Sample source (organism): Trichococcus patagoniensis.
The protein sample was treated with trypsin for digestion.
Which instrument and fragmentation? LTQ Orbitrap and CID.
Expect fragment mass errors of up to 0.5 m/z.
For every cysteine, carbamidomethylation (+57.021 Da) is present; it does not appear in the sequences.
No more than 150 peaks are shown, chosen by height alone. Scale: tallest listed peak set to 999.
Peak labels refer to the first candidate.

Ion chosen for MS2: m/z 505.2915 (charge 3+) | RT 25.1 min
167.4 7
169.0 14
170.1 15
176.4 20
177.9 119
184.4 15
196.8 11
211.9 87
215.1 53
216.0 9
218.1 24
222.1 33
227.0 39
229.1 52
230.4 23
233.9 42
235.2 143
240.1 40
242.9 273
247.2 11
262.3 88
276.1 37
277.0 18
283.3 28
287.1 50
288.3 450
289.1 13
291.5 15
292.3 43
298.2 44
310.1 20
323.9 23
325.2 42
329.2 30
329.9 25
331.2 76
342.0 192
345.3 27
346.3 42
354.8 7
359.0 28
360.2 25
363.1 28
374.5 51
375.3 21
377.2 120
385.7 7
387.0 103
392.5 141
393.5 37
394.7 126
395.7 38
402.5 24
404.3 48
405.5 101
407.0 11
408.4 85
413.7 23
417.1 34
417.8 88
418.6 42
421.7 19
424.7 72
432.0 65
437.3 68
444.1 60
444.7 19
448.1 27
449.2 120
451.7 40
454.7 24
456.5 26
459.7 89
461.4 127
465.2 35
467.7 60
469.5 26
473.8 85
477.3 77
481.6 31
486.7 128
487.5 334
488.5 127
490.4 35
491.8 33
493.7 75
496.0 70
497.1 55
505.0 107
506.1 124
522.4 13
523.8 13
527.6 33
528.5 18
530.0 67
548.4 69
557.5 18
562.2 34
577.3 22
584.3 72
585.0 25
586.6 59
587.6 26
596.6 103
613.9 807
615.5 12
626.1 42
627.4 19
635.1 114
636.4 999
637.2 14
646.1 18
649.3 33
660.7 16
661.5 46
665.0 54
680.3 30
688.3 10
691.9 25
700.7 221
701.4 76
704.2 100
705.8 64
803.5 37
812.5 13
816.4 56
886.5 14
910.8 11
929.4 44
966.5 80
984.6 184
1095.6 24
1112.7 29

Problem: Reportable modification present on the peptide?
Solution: No modifications to list.

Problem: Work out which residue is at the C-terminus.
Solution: Arginine, R.

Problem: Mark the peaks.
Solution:
b2	242.9
y2	288.3
b3	342.0
b11++	613.9
y11++	636.4
y12++	700.7
y7	816.4
y8	929.4

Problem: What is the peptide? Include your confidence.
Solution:
1. IEVDKLKVEGDLR: 99%